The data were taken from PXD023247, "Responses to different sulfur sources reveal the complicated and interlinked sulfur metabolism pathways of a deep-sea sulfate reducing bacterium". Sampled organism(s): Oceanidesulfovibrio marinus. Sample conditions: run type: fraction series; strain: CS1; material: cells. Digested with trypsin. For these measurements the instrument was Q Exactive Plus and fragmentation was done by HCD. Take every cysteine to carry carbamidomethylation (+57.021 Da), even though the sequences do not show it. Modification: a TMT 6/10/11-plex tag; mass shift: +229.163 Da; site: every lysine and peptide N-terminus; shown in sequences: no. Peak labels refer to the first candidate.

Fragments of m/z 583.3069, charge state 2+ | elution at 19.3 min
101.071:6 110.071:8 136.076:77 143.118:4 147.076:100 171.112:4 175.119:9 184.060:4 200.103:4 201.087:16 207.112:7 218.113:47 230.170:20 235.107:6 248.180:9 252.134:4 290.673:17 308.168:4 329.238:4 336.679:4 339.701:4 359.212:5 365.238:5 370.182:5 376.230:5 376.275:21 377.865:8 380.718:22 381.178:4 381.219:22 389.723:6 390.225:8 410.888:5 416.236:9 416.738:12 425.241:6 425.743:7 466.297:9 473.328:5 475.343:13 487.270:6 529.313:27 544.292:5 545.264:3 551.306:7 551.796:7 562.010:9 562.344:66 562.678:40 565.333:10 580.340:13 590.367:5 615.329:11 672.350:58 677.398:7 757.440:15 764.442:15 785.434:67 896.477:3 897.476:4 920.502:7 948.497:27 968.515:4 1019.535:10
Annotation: y1+ = 147.076 | y2+ = 218.113 | y3+ = 381.178 | b1+ = 359.212 | b2+ = 487.270 | b3+ = 544.292 | b4+ = 615.329 | b5+ = 672.350 | b6+ = 785.434 | b7+ = 948.497 | b8+ = 1019.535 | y2-H2O+ = 200.103 | y2-NH3+ = 201.087 | a6+ = 757.440 | a7+ = 920.502 | int. GI-CO = 143.118 | int. GI = 171.112 | int. YA-CO = 207.112 | int. YA = 235.107 | immonium Q = 101.071 | immonium Y = 136.076 | whole tag = 230.170
Candidate peptides:
  EQGAGIYAQ | 99%
Elemental formula: C48[13C]4H81N12[15N]O17 | Source protein: Alpha/beta hydrolase (DQK91_20370, A0A6P1ZCA5) | Species: Oceanidesulfovibrio marinus | Measured neutral mass: 1164.599 Da | Specificity: one end was not made by the enzyme | Order not fixed by the main ion series: none